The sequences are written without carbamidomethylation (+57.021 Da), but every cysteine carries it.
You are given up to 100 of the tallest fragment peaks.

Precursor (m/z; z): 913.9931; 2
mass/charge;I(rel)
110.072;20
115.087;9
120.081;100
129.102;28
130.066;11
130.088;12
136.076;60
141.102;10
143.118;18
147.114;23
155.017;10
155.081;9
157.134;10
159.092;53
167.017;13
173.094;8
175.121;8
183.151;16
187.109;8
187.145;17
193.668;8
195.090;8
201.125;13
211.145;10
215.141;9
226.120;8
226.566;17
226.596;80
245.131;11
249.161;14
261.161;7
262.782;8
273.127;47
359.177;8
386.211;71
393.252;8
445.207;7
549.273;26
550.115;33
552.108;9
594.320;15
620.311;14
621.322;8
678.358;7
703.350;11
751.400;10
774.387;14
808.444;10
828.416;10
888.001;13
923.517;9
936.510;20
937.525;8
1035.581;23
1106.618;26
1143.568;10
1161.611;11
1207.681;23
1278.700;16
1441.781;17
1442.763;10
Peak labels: 120.08 (imm(F)), 129.10 (y1-H2O), 130.09 (y1-NH3), 136.08 (imm(Y)), 147.11 (y1), 187.15 (internal TI-CO), 215.14 (internal TI), 245.13 (a2), 273.13 (b2), 386.21 (b3), 393.25 (y3), 549.27 (b4), 594.32 (y5), 620.31 (b5), 703.35 (b6-H2O), 774.39 (b7-H2O), 808.44 (y7), 936.51 (y8), 1035.58 (y9), 1106.62 (y10), 1207.68 (y11), 1278.70 (y12), 1441.78 (y13)
ID: [Formyl]-MIIYATAVQTINSFVK
P(correct): 85%
Competing matches: none close
Calculated mass: 1825.9648 Da
Precursor mass error: +3.7 ppm
Matched intensity: 53%
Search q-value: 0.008
Protein: NAD(P)H-quinone oxidoreductase subunit 1, chloroplastic (ndhA, Q37165)
Position in protein: 1-16
Organism: Arabidopsis thaliana
Precursor neutral mass: 1825.972 Da
Order taken from the database: M1-I2, T10-I11, N12-S13, F14-V15

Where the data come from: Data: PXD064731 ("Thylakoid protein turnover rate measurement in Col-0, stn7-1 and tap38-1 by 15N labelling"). Taxon: Arabidopsis thaliana. Experimental condition: strain: Col-0; genotype: wild type; treatment: 15N metabolic labelling. The enzyme used for digestion was trypsin. Mass spectrometer Orbitrap Exploris 240, fragmentation HCD.